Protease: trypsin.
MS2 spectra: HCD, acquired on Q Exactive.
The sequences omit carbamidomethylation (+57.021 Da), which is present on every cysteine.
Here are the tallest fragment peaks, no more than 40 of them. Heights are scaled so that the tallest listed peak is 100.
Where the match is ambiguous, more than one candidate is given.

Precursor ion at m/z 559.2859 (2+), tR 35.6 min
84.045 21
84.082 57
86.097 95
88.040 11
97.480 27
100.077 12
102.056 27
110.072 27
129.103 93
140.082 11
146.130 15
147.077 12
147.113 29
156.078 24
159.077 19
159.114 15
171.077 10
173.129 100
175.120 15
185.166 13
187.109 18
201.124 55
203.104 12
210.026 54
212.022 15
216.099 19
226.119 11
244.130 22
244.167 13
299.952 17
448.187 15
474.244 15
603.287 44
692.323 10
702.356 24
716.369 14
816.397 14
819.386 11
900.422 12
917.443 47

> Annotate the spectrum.
175.120 (y1 +R), 474.244 (y4 +NAN), 603.287 (y5 +E), 702.356 (y6 +V), 816.397 (y7 +N), 917.443 (y8 +T), 201.124 (b2 +SI), 900.422 (y8-NH3), 173.129 (a2), 84.045 (imm E-H2O), 86.097 (imm L/I), 102.056 (imm E)

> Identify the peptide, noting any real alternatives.
1. SITNVENANR (99%)

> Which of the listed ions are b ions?
b2.